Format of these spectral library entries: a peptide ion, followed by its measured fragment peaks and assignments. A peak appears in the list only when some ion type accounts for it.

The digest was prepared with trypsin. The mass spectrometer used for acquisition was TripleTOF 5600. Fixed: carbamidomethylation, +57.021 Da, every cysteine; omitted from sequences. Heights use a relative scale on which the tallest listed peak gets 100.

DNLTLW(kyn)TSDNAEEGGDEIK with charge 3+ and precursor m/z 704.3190
147.115 (11)(y(1)) 187.145 (9)(int LT-CO) 202.083 (6)(a(2)) 212.068 (7)(b(2)-H2O) 215.139 (6)(int LT)
230.078 (78)(b(2)) 260.193 (7)(y(2)) 343.160 (22)(b(3)) 388.150 (7)(int SDNA) 426.198 (31)(b(4)-H2O)
427.188 (17)(b(4)-NH3) 444.209 (29)(b(4)) 539.284 (20)(b(5)-H2O) 557.301 (8)(b(5)) 618.308 (74)(y(6))
729.342 (17)(b(6)-H2O) 730.334 (8)(b(6)-NH3) 747.357 (100)(b(6)) 825.372 (7)(y(15)-H2O(2+)) 830.399 (11)(b(7)-H2O)
848.408 (6)(b(7)) 858.373 (17)(y(8)-H2O) 876.396 (68)(y(8)) 917.431 (6)(b(8)-H2O) 947.437 (26)(y(9))
1061.476 (11)(y(10)) 1176.515 (7)(y(11)) 1263.530 (13)(y(12)) 1346.583 (10)(b(12)-H2O) 1364.582 (20)(y(13))
1364.590 (11)(b(12)) 1768.798 (9)(y(16))
ID confidence: high